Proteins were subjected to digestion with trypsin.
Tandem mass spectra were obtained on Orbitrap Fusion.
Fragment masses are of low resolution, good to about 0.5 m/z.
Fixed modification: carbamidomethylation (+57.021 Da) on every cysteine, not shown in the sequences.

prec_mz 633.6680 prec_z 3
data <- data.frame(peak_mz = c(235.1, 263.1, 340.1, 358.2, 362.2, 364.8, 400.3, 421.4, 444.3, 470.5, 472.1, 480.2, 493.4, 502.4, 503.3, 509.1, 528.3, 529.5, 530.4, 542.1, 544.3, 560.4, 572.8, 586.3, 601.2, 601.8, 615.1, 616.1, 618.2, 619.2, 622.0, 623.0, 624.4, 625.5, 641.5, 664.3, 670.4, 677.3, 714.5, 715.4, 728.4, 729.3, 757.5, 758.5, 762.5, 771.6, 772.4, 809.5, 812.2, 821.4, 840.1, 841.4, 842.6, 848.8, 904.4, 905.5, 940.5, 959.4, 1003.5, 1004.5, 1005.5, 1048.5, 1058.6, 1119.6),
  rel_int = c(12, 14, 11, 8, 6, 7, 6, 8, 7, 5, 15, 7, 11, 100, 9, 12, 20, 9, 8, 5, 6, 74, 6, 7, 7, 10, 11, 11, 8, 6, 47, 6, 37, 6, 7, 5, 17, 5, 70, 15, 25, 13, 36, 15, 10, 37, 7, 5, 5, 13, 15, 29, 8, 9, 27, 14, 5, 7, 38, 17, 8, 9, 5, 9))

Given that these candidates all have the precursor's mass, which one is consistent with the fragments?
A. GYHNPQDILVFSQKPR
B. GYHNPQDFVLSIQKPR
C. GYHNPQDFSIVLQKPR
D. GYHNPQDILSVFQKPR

It's B: GYHNPQDFVLSIQKPR.

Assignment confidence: high, 99%
Fragment assignments: b3-H2O+ at 340.1; b3+ at 358.2; y6++ at 364.8; y3+ at 400.3; y7++ at 421.4; b4+ at 472.1; b8++ at 480.2; y4+ at 528.3; y4+ M+1 at 529.5; y9++ at 544.3; y14+++ at 560.4; b10++ at 586.3; y10++ at 601.8; y5-NH3+ at 624.4; y5-NH3+ M+1 at 625.5; y5+ at 641.5; b12-H2O++ at 677.3; y12++ at 714.5; y6+ at 728.4; y6+ M+1 at 729.3; y13-H2O++ at 762.5; y13++ at 771.6; b7+ at 812.2; y14++ at 840.1; y7+ at 841.4; y8+ at 940.5; b8+ at 959.4; b9+ at 1058.6